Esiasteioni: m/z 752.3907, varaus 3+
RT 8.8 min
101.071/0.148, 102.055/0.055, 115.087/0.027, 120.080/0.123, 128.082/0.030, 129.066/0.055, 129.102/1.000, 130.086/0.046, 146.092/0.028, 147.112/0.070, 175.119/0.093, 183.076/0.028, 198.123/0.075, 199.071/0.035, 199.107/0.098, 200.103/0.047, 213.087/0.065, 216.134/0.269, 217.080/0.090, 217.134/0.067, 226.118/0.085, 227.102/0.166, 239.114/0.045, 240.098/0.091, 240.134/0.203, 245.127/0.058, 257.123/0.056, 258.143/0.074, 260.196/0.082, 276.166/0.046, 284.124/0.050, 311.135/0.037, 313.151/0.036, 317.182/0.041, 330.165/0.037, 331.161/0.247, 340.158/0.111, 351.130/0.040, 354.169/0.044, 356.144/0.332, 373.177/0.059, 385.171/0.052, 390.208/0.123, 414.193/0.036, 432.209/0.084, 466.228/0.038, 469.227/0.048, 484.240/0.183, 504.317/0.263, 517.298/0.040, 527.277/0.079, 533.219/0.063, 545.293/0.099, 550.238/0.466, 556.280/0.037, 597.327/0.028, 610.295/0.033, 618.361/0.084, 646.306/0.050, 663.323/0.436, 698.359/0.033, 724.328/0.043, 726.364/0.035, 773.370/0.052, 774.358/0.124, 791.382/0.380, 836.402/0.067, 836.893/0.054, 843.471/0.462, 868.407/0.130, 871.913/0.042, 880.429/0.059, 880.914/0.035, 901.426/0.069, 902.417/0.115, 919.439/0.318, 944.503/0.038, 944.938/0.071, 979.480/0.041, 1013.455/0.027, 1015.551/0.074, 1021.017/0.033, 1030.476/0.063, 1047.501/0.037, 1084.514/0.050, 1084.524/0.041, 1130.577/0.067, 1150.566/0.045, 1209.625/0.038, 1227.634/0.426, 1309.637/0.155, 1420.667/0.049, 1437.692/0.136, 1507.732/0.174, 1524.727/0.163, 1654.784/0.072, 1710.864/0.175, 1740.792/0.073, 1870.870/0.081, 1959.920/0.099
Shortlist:
1) SKTDLPEEKPDATPQNPFLK	99%
Modifications: none; Bond coverage: 12 of 19; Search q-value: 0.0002; Measured neutral mass: 2254.150 Da; Order not fixed by the main ion series: S1-K2, P6-K9, A12-T13, P14-Q15, P17-F18
Assigned peaks:
101.07 → imm Q
102.06 → imm E
120.08 → imm F
129.10 → y1-H2O
130.09 → y1-NH3
147.11 → y1
198.12 → b2-H2O
199.11 → b2-NH3
216.13 → b2
260.20 → y2
284.12 → int(PDA)
317.18 → b3
330.17 → int(TDL)
340.16 → int(PQN)
356.14 → int(PEE)
385.17 → int(PDAT)
432.21 → b4
469.23 → int(LPEE)
484.24 → int(PEEK)
504.32 → y4
517.30 → a5
527.28 → b5-H2O
545.29 → b5
618.36 → y5
843.47 → y7
1015.55 → y9
1130.58 → y10
1209.63 → y11-H2O
1227.63 → y11
1710.86 → y15

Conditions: Digest: trypsin. Analysis was carried out on Orbitrap Fusion Lumos.